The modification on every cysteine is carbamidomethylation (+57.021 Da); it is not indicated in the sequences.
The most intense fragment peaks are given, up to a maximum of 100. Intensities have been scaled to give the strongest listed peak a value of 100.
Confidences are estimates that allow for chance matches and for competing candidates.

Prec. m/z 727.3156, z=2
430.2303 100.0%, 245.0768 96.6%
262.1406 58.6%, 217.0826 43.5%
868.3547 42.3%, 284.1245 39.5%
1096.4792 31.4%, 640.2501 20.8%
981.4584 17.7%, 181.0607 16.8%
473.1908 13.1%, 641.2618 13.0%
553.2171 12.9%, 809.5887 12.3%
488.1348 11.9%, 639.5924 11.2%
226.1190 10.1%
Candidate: DELDIDLSCMDK, probability 99%
Mods: only the fixed ones; Formula: C58H96N14O25S2; Theoretical neutral mass: 1452.6112 Da; Cleavages seen: 7 of 11; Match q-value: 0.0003; Order taken from the database: D1-E2, D6-L7, C9-M10, D11-K12
Assignments: 217.08 -> a2 | 245.08 -> b2 | 262.14 -> y2 | 473.19 -> b4 | 553.22 -> y4 | 640.25 -> y5 | 868.35 -> y7 | 981.46 -> y8 | 1096.48 -> y9

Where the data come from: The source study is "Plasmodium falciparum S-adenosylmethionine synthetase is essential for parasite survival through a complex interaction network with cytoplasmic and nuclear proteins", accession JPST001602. Sample details: organism: Plasmodium falciparum; strain: NF54; extract: streptavidin pull-down of biotinylated proteins; method: nanoLC-MS/MS Orbitrap Exploris 480 DDA positive mode. Digestion enzyme: trypsin. Fragment ions were generated by HCD.